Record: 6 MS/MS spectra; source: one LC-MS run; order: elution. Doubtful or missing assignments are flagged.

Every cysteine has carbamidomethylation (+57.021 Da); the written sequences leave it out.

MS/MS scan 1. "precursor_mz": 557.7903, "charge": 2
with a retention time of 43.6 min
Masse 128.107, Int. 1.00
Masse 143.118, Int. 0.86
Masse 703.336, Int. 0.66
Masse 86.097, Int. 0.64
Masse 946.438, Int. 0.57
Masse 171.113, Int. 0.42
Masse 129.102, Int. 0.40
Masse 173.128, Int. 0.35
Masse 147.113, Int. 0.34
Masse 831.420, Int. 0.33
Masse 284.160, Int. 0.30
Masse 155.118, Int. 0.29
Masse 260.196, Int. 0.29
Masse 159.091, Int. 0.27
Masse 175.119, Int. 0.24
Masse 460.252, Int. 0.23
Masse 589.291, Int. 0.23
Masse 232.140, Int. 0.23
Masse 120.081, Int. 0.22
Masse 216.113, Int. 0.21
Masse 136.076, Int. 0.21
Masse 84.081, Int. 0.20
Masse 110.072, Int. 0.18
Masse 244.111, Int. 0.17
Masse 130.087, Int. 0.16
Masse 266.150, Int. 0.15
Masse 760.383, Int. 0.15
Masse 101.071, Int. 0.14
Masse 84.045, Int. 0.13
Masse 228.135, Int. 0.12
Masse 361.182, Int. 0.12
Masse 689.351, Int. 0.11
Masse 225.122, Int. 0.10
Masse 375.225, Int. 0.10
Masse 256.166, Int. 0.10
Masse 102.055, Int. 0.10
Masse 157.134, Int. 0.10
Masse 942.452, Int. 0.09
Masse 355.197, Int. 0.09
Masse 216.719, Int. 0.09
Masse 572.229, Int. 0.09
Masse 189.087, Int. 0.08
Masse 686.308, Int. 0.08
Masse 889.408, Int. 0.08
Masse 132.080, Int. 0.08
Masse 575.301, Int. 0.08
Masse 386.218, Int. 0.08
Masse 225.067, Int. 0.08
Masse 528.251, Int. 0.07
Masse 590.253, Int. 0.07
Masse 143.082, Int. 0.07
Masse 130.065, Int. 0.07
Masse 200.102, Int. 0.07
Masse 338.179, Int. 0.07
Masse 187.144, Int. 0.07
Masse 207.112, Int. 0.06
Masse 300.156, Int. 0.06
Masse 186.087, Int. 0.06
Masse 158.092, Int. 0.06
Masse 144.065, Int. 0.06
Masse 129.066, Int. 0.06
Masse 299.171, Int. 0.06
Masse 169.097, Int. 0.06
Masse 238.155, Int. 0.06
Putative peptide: [Acetyl]-LQAANAEDIK (prob. 0.90)
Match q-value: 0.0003
Peak labels: 84.05 -> immonium E-H2O, 84.08 -> immonium K-NH3, 86.10 -> immonium L/I, 101.07 -> immonium Q, 102.06 -> immonium E, 128.11 -> a1, 129.10 -> y1-H2O, 130.09 -> y1-NH3, 147.11 -> y1, 256.17 -> a2, 260.20 -> y2, 266.15 -> b2-H2O, 284.16 -> b2, 355.20 -> b3, 375.23 -> y3, 575.30 -> y5, 689.35 -> y6, 760.38 -> y7, 831.42 -> y8, 942.45 -> y9-NH3

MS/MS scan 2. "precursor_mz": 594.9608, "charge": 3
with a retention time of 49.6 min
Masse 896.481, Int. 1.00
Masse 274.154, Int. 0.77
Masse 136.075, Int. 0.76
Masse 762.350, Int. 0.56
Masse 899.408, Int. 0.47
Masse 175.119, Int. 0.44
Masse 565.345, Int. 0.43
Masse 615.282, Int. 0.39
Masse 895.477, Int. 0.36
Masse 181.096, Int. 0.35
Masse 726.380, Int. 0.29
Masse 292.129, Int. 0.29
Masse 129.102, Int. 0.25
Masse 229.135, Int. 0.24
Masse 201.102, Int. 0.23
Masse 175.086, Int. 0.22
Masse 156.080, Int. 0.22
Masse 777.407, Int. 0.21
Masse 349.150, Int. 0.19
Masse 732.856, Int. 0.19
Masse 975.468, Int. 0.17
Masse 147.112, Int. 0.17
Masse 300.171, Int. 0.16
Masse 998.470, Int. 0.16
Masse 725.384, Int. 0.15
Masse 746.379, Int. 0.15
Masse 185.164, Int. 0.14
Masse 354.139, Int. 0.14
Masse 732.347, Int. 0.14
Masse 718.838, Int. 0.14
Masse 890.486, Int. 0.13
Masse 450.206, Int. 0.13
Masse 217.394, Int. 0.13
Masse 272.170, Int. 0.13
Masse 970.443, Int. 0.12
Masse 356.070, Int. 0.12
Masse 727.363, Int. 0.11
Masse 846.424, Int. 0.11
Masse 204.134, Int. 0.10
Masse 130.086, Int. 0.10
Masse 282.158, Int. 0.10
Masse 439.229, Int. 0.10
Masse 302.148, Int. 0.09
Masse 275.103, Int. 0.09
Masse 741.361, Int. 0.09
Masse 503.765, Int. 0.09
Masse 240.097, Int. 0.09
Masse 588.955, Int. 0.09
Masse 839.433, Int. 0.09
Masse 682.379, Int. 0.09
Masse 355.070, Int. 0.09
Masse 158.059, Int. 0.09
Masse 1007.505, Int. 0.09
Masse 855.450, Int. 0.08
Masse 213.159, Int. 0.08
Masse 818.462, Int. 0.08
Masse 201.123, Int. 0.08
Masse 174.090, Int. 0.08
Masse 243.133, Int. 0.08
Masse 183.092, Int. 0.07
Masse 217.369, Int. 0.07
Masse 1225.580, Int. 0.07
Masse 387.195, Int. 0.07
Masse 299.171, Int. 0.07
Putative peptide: W[Oxidation]VQQNIVHFGGNPDR (prob. 0.75) or something else (prob. 0.25)
Peak labels: 175.09 -> a1, 175.12 -> y1, 274.15 -> a2, 302.15 -> b2, 387.20 -> y3, 450.21 -> y8²⁺, 588.96 -> p-H2O³⁺, 615.28 -> y6, 732.35 -> y13-H2O²⁺, 732.86 -> y13-NH3²⁺, 741.36 -> y13²⁺, 762.35 -> y7, 899.41 -> y8, 998.47 -> y9

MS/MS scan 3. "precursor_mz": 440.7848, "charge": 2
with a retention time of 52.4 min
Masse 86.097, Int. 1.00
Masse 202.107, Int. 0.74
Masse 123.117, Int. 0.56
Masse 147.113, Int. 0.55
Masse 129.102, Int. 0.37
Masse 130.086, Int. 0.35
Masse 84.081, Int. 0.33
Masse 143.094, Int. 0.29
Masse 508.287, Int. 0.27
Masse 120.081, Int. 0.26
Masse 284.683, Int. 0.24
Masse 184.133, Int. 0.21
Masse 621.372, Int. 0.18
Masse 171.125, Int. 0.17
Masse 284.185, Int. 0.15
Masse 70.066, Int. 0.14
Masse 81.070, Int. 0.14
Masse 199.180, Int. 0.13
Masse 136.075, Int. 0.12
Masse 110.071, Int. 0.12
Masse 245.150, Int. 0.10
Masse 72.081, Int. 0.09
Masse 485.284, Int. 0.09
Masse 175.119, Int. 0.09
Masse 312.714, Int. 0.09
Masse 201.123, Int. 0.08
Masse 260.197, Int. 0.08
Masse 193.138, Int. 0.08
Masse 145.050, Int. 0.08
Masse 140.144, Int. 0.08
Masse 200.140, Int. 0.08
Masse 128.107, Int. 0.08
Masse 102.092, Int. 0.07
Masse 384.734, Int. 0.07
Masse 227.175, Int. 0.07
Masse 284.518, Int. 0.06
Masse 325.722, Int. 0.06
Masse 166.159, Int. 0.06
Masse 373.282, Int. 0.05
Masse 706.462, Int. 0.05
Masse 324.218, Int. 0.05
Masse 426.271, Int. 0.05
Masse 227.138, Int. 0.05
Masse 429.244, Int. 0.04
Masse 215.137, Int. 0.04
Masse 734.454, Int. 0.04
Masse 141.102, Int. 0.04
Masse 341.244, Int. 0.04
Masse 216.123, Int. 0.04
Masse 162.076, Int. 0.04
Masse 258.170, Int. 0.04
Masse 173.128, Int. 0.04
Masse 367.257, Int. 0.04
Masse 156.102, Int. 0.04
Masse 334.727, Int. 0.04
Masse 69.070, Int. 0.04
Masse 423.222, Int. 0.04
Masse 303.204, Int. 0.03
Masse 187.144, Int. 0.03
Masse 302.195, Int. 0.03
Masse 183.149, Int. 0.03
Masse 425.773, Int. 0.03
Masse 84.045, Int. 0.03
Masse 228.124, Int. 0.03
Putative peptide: [Delta:H(2)C(2)]-RLPDLIK (prob. 0.55) or something else (prob. 0.45)
Peak labels: 70.07 -> immonium P, 84.08 -> immonium K-NH3, 86.10 -> immonium L/I, 129.10 -> y1-H2O, 130.09 -> y1-NH3, 147.11 -> y1, 260.20 -> y2, 373.28 -> y3, 508.29 -> b4, 621.37 -> b5, 706.46 -> a6, 734.45 -> b6

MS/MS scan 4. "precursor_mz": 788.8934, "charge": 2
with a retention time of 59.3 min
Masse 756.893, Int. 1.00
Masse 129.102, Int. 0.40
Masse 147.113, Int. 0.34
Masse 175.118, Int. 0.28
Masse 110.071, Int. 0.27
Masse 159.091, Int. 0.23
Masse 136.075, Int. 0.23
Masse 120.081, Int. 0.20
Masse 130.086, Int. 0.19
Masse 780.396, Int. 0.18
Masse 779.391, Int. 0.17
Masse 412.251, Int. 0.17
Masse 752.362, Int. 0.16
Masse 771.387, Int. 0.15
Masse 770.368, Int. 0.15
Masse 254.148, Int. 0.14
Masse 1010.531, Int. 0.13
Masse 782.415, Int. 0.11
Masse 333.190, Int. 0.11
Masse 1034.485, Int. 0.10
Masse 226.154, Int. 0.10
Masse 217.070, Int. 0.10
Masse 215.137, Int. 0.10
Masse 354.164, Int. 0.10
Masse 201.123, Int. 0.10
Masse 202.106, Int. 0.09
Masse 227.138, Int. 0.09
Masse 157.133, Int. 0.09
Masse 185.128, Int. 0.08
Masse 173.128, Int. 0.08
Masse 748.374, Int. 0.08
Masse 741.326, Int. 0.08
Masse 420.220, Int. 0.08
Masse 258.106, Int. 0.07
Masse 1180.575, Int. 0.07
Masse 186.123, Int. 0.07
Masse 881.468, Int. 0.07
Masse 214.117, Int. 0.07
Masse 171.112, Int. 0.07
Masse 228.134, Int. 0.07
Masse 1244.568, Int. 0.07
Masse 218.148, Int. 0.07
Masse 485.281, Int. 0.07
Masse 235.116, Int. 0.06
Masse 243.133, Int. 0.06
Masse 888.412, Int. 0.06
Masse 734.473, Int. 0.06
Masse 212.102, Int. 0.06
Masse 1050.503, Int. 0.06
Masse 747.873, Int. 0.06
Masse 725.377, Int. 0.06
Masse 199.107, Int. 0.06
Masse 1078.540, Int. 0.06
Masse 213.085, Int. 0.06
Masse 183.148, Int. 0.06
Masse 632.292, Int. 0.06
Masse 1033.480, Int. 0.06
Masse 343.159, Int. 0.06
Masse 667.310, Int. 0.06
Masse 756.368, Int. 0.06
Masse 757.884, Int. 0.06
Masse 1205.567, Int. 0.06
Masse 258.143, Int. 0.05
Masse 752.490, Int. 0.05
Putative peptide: [Acetyl]-RNVLAGEVEM[Oxidation]SWK (prob. 0.65) or something else (prob. 0.35)
Peak labels: 129.10 -> y1-H2O, 130.09 -> y1-NH3, 147.11 -> y1, 159.09 -> immonium W, 333.19 -> y2, 420.22 -> y3, 756.89 -> p-CH4SO²⁺, 782.42 -> b7, 881.47 -> b8, 1010.53 -> b9

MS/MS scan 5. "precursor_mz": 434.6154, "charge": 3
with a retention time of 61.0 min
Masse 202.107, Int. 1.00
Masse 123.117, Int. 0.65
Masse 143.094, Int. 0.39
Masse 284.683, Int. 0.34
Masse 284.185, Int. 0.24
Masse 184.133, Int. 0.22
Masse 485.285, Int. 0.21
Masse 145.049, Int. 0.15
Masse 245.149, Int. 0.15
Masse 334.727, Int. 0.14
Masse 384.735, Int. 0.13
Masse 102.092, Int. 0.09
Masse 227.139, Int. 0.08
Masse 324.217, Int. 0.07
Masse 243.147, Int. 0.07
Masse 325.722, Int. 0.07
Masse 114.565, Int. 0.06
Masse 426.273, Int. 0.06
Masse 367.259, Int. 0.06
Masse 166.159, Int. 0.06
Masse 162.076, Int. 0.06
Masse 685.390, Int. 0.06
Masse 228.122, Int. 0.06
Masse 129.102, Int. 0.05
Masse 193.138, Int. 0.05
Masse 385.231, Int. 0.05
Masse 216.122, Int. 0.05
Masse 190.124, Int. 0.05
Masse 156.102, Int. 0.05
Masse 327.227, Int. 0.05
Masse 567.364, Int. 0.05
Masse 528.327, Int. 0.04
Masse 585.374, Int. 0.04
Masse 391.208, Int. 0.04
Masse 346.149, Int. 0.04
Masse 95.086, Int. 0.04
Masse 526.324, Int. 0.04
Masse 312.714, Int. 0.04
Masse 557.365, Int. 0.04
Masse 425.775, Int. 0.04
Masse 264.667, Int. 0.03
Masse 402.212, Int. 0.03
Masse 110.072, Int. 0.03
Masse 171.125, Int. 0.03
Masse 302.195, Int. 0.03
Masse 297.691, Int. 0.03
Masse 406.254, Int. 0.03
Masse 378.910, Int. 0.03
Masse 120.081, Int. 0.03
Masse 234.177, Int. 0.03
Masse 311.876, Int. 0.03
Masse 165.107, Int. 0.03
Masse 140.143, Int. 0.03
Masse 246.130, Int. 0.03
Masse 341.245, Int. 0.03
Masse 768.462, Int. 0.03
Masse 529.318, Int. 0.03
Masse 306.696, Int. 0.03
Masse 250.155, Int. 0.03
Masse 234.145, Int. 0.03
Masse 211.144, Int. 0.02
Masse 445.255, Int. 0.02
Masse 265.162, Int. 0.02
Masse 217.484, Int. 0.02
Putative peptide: unassigned

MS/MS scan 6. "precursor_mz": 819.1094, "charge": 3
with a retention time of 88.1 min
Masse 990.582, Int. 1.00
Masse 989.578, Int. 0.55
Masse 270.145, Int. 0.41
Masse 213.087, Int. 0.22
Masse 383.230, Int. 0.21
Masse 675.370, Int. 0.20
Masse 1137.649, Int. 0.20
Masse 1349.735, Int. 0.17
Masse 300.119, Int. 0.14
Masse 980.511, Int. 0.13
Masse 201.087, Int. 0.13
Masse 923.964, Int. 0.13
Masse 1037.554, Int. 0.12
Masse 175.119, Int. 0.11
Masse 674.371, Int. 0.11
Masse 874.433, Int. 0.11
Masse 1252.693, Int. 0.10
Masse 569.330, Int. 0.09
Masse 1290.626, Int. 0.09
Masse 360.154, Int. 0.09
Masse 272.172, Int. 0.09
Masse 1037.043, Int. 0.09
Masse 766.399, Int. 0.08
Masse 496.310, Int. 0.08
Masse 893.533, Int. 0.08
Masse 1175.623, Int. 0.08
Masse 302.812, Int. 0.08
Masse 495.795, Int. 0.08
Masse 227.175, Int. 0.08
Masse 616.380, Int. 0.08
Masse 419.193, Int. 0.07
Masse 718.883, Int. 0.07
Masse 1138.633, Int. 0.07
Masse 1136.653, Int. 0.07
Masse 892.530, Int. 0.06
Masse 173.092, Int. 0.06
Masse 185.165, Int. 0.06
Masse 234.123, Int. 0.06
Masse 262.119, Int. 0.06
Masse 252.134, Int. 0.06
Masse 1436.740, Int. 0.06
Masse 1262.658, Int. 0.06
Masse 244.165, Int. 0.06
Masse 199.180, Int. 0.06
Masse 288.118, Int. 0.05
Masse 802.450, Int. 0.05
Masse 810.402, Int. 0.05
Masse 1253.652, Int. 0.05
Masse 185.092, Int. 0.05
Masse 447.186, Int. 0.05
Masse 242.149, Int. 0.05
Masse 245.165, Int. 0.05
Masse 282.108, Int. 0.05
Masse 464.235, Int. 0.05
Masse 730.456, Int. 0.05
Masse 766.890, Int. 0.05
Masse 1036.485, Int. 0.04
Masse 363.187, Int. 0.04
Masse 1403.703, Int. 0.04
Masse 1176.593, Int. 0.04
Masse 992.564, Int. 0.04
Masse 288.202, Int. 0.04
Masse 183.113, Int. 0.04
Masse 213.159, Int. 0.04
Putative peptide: [Acetyl]-LNIIIVSEGAIDMQNKPITSEK (prob. 0.80) or something else (prob. 0.20)
Peak labels: 173.09 -> y3-H2O²⁺, 242.15 -> a2, 252.13 -> b2-H2O, 270.15 -> b2, 363.19 -> y3, 383.23 -> b3, 464.24 -> y4, 496.31 -> b4, 674.37 -> y6, 766.40 -> y14²⁺, 874.43 -> y16²⁺, 923.96 -> y17²⁺, 980.51 -> y18²⁺, 1037.04 -> y19²⁺, 1037.55 -> y19²⁺ isotope, 1175.62 -> y10, 1290.63 -> y11, 1403.70 -> y12

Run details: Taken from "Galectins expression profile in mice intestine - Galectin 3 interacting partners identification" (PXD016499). Sample from Mus musculus. Sample details: strain: C57BL/6; material: jejunum enterocytes. Digestion of the proteins employed trypsin. These are HCD spectra.